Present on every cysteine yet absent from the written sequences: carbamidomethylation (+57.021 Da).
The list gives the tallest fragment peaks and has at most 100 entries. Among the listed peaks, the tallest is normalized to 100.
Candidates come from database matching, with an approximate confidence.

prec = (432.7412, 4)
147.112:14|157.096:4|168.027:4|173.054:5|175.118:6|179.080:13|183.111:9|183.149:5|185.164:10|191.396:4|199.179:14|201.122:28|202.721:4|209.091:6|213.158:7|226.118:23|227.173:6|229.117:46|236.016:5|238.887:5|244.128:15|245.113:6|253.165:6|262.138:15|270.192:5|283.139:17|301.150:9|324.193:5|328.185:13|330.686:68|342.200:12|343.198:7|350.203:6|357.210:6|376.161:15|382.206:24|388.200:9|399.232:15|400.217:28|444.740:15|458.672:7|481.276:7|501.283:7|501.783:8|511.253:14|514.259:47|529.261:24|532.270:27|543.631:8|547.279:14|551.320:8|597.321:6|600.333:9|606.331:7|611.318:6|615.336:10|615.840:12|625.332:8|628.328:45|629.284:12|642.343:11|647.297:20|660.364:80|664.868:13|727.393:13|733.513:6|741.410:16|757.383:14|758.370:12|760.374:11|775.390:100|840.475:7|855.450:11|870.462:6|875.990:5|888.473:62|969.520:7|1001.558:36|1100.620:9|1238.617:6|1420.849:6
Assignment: VGDKVEVLIDIREDK 99%
Modifications: none
Formula: C75H130N20O26
Calculated mass: 1726.9465 Da
Intensity explained: 73%
Bonds covered: 12 of 14
Organism: Flavobacterium johnsoniae
Observed mass: 1726.936 Da
Marked peaks: 147.112 (y1), 157.096 (b2), 173.054 (internal GD), 185.164 (internal VL-CO), 199.179 (internal LI-CO), 201.122 (internal VE-CO), 213.158 (internal VL), 227.173 (internal LI), 229.117 (internal VE), 244.128 (a3), 245.113 (y2-NH3), 262.138 (y2), 270.192 (internal IR), 301.150 (internal GDK), 328.185 (internal VEV), 330.686 (y5++), 342.200 (internal EVL), 343.198 (internal DKV), 357.210 (internal KVE), 382.206 (b4-H2O), 388.200 (y6++), 399.232 (internal IRE), 400.217 (b4), 444.740 (y7++), 481.276 (b5-H2O), 501.283 (y8++), 501.783 (y8++ M+1), 514.259 (internal DIRE), 543.631 (y14+++), 547.279 (y4), 600.333 (a6), 606.331 (y10-H2O++), 615.336 (y10++), 615.840 (y10++ M+1), 628.328 (b6), 660.364 (y5), 664.868 (y11++), 727.393 (b7), 757.383 (y6-H2O), 758.370 (y6-NH3), 775.390 (y6), 840.475 (b8), 870.462 (y7-H2O), 888.473 (y7), 1001.558 (y8), 1100.620 (y9)

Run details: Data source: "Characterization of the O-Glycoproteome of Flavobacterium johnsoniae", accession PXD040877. Species: Flavobacterium johnsoniae UW101. Recorded for this sample: strain: UW101; material: soluble fraction; extract: SDS-PAGE gel bands, trypsin digest. Enzyme used for proteolysis: trypsin. Instrument = Orbitrap Fusion Lumos.